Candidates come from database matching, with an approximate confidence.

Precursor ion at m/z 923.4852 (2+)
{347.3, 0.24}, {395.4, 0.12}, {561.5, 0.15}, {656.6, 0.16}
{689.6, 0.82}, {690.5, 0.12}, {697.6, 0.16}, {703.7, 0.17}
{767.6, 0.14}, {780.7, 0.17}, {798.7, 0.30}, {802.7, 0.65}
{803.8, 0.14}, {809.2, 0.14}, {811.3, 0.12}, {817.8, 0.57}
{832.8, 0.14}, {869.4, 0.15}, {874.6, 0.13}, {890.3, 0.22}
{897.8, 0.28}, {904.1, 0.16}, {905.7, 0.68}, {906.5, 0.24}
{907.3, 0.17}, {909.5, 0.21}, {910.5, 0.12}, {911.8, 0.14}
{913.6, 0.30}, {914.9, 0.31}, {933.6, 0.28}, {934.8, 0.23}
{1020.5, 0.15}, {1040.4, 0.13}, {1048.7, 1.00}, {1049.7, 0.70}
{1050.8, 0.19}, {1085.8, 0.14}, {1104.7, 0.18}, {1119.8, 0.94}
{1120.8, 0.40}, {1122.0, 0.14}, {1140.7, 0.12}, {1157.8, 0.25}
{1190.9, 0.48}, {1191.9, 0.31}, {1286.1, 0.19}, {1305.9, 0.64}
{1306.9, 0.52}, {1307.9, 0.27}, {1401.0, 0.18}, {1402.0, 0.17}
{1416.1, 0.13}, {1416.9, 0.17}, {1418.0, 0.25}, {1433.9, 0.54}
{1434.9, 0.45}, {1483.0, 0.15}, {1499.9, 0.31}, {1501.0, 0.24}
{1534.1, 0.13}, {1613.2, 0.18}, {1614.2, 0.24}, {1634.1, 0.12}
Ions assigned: 1048.7 -> y9 | 1119.8 -> y10 | 689.6 -> y6 | 1049.7 -> y9 13C | 802.7 -> y7 | 1305.9 -> y12 | 817.8 -> y15^2 | 1433.9 -> y13 | 1306.9 -> y12 13C | 1190.9 -> y11 | 1434.9 -> y13 13C | 1120.8 -> y10 13C | 1191.9 -> y11 13C | 914.9 -> prec-18^2 | 1499.9 -> b14 | 798.7 -> b8 | 913.6 -> b9 | 933.6 -> y8 | 1157.8 -> b11 | 347.3 -> y3 | 1501.0 -> b14 13C | 1613.2 -> b15 | 1401.0 -> b13 | 1416.9 -> y13-17 | 780.7 -> b8-18 | 1402.0 -> b13 13C | 656.6 -> b6 | 561.5 -> y5 | 1483.0 -> b14-17 | 803.8 -> y7 13C | 1140.7 -> b11-17 | 690.5 -> y6 13C | 1634.1 -> y15
Top candidate: IVTVQDAADMIQDVISK
Confidence in the match: firm, 99%
Mods: none
Chemical formula: C79H136N20O28S
Precursor error: +0.3 ppm
Share of listed intensity explained: 67%
Backbone bonds with an ion: 13 of 16
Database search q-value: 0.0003
Precursor neutral mass: 1844.956 Da
Stretches of unproven order: I1-V2, T3-V4, S16-K17

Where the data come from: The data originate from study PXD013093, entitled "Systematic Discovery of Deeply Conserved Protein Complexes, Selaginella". Organism: Selaginella moellendorffii. Experimental condition: run type: fraction series; material: green tissue; extract: native protein extract, size exclusion chromatography; fraction: SEC fraction 30. Enzymatic digestion was performed using trypsin. Which instrument? Orbitrap Fusion Lumos. MS2 resolution: low (0.5 m/z tolerance).